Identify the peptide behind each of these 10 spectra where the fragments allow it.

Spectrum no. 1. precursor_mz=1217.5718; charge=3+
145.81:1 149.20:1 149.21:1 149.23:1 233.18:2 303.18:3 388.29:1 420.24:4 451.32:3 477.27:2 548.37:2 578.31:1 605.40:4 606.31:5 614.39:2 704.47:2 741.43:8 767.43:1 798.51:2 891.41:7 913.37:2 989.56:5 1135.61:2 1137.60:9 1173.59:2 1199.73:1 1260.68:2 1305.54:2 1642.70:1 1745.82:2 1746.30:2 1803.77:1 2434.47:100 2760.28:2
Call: [+304.2071]-DGEP[+15.9949]GDP[+15.9949]GEDGRP[+15.9949]GDTGPQGFP[+15.9949]GTP[+15.9949]GDVGPK[+304.2071]
How sure: 0.40
Close rivals: none
Peak identities: 420.24 b1, 451.32 y1, 477.27 b2, 548.37 y2, 578.31 a3, 605.40 y3, 606.31 b3, 704.47 y4, 891.41 b6, 989.56 y7, 1173.59 y21^2+, 1260.68 y10, 1305.54 b10, 1803.77 b15

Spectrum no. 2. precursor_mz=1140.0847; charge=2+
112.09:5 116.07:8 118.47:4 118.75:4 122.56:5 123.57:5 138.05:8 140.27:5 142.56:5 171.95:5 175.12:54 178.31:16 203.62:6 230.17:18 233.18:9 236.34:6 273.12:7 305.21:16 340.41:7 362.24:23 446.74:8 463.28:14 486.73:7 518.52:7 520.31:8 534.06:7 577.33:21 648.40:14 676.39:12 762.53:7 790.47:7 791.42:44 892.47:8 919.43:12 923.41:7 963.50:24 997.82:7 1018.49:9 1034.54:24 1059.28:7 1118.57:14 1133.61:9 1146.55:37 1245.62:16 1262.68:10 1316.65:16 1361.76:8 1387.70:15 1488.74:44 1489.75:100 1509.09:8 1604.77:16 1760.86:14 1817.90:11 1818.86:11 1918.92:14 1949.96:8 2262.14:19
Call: [+304.2071]-GTGGVDTAAVGAVFD[-18.0106]ISNADR
How sure: 0.50
Close rivals: [+304.2071]-GTGGVDTAAVGAVFDIS[-18.0106]NADR - 0.25; [+304.2071]-GTGGVDTAAVGAVFDISNAD[-18.0106]R - 0.10
The fragments leave the site open.
Peak identities, assuming the first: 112.09 R-17 immonium, 175.12 y1, 273.12 y2-17, 305.21 tag ion, 362.24 b1, 463.28 b2, 520.31 b3, 577.33 b4, 648.40 a5, 676.39 b5, 791.42 b6, 892.47 b7, 919.43 y8, 963.50 b8, 1018.49 y9, 1034.54 b9, 1133.61 b10, 1146.55 y11, 1245.62 y12, 1316.65 y13, 1387.70 y14, 1488.74 y15

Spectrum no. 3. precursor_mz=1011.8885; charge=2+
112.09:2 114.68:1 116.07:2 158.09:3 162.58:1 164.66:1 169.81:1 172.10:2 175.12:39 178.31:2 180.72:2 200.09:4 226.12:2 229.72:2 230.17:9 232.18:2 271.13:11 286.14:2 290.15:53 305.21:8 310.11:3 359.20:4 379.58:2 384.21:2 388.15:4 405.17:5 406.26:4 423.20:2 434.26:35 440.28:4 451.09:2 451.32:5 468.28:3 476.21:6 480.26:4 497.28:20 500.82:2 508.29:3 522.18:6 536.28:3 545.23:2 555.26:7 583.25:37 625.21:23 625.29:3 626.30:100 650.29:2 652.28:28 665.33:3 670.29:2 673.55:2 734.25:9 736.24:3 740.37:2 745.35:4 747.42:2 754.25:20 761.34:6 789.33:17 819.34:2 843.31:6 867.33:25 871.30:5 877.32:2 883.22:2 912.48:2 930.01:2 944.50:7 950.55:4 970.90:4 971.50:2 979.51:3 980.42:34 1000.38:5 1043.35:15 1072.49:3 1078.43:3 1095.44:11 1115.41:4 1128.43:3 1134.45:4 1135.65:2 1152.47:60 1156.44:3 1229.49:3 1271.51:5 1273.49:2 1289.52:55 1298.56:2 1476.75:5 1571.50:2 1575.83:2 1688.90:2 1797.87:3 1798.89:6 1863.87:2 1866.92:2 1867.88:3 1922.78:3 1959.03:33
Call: [+304.2071]-EC[+45.9877]C[+47.9847]HGDLLEC[+45.9877]ADDR
How sure: 0.40
Close rivals: none
Peak identities: 112.09 R-17 immonium, 158.09 y1-17, 175.12 y1, 286.14 int. GDL, 290.15 y2, 305.21 tag ion, 310.11 int. HGD, 388.15 y3-17, 405.17 y3, 406.26 a1, 423.20 int. HGDL, 434.26 b1, 451.09 int. C[+45.9877]ADD, 476.21 y4, 555.26 a2, 583.25 b2, 625.21 y5, 734.25 b3, 736.24 y6-18, 754.25 y6, 843.31 a4, 867.33 y7, 871.30 b4, 980.42 y8, 1043.35 b6, 1078.43 y9-17, 1095.44 y9, 1134.45 y10-18, 1152.47 y10, 1156.44 b7, 1271.51 y11-18, 1289.52 y11, 1571.50 y13-18

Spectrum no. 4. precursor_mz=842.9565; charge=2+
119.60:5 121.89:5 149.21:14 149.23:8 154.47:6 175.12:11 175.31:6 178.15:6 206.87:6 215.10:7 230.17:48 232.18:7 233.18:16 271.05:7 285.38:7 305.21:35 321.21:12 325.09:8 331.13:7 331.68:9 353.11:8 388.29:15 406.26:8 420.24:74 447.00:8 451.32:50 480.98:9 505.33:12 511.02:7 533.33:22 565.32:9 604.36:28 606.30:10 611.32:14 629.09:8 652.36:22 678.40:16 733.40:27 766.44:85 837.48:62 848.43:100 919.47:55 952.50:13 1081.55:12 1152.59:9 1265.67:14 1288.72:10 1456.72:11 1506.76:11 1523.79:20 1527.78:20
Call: [+304.2071]-DLAEDAPW[+31.9898]K[+304.2071]
How sure: 0.90
Close rivals: none
Peak identities: 305.21 tag ion, 420.24 b1, 451.32 y1, 505.33 a2, 533.33 b2, 604.36 b3, 652.36 y2-17, 733.40 b4, 766.44 y3, 837.48 y4, 848.43 b5, 919.47 b6, 952.50 y5, 1081.55 y6, 1152.59 y7, 1265.67 y8

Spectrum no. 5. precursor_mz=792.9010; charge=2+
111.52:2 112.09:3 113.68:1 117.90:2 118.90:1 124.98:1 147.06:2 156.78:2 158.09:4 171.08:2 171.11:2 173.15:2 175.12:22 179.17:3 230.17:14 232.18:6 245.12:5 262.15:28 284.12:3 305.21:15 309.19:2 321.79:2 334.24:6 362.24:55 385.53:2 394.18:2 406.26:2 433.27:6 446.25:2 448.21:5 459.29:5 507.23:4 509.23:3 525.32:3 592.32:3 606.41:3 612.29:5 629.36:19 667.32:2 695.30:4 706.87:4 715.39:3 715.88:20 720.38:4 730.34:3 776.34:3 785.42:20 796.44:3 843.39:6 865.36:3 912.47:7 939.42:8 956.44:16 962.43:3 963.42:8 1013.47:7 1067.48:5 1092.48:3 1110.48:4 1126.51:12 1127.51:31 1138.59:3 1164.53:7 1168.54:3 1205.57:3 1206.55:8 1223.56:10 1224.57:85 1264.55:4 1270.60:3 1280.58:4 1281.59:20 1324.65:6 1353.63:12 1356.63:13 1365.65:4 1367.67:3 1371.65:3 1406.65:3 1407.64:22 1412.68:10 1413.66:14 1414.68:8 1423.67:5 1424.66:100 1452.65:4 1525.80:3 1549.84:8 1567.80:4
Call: [+304.2071]-GPP[+15.9949]GP[+15.9949]P[+15.9949]GPQGESR
How sure: 0.90
Close rivals: none
Peak identities: 112.09 R-17 immonium, 158.09 y1-17, 175.12 y1, 245.12 y2-17, 262.15 y2, 284.12 int. P[+15.9949]GP[+15.9949], 305.21 tag ion, 334.24 a1, 362.24 b1, 448.21 y4, 459.29 b2, 507.23 y10^2+, 509.23 int. P[+15.9949]P[+15.9949]GPQ, 612.29 y12^2+, 629.36 b4, 730.34 y7, 843.39 y8, 912.47 b7, 939.42 y9-17, 956.44 y9, 1013.47 y10, 1126.51 y11, 1223.56 y12

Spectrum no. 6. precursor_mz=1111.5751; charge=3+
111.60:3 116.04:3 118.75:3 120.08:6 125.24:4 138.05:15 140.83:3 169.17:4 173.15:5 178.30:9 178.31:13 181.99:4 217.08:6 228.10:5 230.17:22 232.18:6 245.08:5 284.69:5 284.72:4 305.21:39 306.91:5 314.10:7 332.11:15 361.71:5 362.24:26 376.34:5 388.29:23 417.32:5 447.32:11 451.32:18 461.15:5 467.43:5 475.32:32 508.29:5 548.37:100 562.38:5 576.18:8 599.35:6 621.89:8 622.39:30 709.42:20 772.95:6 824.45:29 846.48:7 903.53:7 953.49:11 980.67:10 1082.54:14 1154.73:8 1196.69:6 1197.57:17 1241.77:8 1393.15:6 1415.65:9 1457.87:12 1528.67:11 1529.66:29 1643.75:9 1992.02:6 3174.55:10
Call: [+304.2071]-GLFSDEEDSEDLFSSQSSSK[+304.2071]PK[+304.2071] selected as M+1
How sure: 0.85
Close rivals: [+304.2071]-GLFSDEEDSEDLFSSQ[+0.9840]SSSK[+304.2071]PK[+304.2071] - 0.10
A deamidated peptide is hard to tell from a heavier isotope of the unmodified one.
Peak identities, assuming the first: 120.08 F immonium, 217.08 int. SE, 245.08 int. DE, 305.21 tag ion, 314.10 int. SDE-18, 332.11 int. SDE, 362.24 b1, 447.32 a2, 451.32 y1, 461.15 int. SDEE, 475.32 b2, 548.37 y2, 622.39 b3, 709.42 b4, 824.45 b5, 953.49 b6, 980.67 y3, 1082.54 b7, 1154.73 y5, 1197.57 b8, 1241.77 y6, 1528.67 b11, 1529.66 b11 isotope

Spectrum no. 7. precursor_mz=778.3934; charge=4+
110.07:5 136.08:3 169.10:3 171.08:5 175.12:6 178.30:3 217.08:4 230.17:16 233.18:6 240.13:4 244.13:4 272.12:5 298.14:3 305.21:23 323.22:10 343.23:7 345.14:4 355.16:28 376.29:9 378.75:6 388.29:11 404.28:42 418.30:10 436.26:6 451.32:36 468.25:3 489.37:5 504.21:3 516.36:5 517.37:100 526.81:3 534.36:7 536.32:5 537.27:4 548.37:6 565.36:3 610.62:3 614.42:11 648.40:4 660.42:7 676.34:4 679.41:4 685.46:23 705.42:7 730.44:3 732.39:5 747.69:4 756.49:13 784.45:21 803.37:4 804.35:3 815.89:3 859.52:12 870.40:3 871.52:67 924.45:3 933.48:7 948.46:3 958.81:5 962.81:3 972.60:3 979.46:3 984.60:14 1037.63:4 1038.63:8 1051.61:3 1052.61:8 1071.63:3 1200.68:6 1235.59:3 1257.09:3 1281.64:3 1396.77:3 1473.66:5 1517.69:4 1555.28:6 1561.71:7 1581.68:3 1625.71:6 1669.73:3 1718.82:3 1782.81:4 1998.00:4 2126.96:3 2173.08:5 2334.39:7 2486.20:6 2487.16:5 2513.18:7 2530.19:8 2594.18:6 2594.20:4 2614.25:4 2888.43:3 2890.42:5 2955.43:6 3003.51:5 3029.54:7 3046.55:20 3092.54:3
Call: [+304.2071]-VIPAADLSEQISTAGTEASGTGNM[+15.9949]K[+304.2071] plus a calcium ion in place of two protons (+37.947 Da), site not determined
How sure: 0.90
Close rivals: none
Peak identities: 169.10 int. PA, 217.08 int. SE, 240.13 int. PAA, 305.21 tag ion, 345.14 int. SEQ, 355.16 int. PAAD, 376.29 a1, 404.28 b1, 451.32 y1, 468.25 int. PAADL, 489.37 a2, 517.37 b2, 534.36 y2-64, 614.42 b3, 648.40 y3-64, 685.46 b4, 705.42 y4-64, 756.49 b5, 871.52 b6, 984.60 b7, 1071.63 b8, 1200.68 b9, 1669.73 y14, 1718.82 y15-64, 1782.81 y15, 2126.96 y18, 2513.18 b23, 2530.19 y23-64, 2594.18 y23

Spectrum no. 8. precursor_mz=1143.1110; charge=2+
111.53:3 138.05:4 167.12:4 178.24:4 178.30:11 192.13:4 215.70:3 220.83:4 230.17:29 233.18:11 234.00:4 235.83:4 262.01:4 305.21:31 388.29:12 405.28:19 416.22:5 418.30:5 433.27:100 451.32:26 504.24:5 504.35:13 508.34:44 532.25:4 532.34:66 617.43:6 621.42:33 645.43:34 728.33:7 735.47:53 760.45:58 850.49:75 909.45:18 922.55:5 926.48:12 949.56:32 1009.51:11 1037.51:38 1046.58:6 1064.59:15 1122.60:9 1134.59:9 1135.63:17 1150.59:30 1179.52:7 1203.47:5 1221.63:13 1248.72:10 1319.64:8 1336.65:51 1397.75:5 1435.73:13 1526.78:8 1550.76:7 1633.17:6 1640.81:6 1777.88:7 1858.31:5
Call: [+304.2071]-QVIDC[+45.9877]QLADVN[+0.9840]NLGK[+304.2071]
How sure: 0.90
Close rivals: none
Peak identities: 305.21 tag ion, 405.28 a1, 433.27 b1, 451.32 y1, 504.35 a2, 508.34 y2, 532.34 b2, 617.43 a3, 621.42 y3, 645.43 b3, 735.47 y4, 760.45 b4, 850.49 y5, 909.45 b5, 949.56 y6, 1009.51 a6, 1037.51 b6, 1046.58 y7-18, 1064.59 y7, 1122.60 a7, 1134.59 precursor-17^2+, 1135.63 y8, 1150.59 b7, 1221.63 b8, 1248.72 y9, 1336.65 b9, 1435.73 b10, 1550.76 b11, 1777.88 b13

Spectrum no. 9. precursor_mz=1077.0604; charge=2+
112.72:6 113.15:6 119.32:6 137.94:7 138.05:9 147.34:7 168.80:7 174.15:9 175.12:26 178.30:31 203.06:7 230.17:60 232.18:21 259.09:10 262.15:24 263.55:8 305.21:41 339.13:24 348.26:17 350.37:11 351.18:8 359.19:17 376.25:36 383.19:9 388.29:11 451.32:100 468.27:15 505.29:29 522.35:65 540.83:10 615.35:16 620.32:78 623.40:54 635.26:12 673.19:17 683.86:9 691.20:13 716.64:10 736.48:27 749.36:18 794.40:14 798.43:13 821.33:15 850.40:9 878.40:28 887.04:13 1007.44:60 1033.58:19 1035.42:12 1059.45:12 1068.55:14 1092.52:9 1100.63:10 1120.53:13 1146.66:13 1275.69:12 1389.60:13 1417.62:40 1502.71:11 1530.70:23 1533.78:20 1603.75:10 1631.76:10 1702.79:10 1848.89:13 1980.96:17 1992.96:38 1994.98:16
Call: [+304.2071]-AEDEEEIN[-17.0265]AELTAK[+304.2071]
How sure: 0.70
Close rivals: none
Peak identities: 259.09 int. EE, 305.21 tag ion, 348.26 a1, 376.25 b1, 451.32 y1, 505.29 b2, 522.35 y2, 620.32 b3, 623.40 y3, 736.48 y4, 749.36 b4, 878.40 b5, 1007.44 b6, 1033.58 y7, 1068.55 precursor-17^2+, 1120.53 b7, 1146.66 y8, 1275.69 y9, 1417.62 b10, 1502.71 a11, 1530.70 b11, 1533.78 y11, 1603.75 a12, 1631.76 b12, 1702.79 b13

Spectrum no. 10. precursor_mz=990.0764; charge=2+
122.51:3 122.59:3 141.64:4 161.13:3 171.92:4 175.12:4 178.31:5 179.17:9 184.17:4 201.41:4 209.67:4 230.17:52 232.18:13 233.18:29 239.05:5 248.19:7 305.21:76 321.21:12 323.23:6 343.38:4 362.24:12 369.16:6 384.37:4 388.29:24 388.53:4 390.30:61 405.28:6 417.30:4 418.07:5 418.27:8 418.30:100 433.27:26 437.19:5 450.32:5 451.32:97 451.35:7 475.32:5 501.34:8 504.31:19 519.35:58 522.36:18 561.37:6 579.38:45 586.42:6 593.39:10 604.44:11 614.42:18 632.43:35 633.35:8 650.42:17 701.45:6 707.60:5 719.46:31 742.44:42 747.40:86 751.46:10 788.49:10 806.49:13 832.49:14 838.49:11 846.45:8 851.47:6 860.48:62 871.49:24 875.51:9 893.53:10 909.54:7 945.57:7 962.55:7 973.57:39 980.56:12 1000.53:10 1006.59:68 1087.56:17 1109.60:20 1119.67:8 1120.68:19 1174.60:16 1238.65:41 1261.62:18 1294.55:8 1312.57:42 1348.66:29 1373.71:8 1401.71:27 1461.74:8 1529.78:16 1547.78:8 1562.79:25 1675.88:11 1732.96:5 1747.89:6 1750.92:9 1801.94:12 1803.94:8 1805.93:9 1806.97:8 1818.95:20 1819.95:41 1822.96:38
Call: [+304.2071]-GAAQ[+0.9840]NIIPASTGAAK[+304.2071]
How sure: 0.75
Close rivals: [+304.2071]-GAAQN[+0.9840]IIPASTGAAK[+304.2071] - 0.20
The fragments leave the site open.
Peak identities, assuming the first: 305.21 tag ion, 362.24 b1, 405.28 a2, 433.27 b2, 451.32 y1, 504.31 b3, 522.36 y2, 593.39 y3, 633.35 b4, 650.42 y4, 747.40 b5, 751.46 y5, 832.49 a6, 838.49 y6, 860.48 b6, 909.54 y7, 945.57 a7, 973.57 b7, 1006.59 y8, 1119.67 y9

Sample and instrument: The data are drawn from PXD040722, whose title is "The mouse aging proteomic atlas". This sample is of Mus musculus origin. The digest was prepared with trypsin. Spectrometer: Orbitrap Fusion Lumos.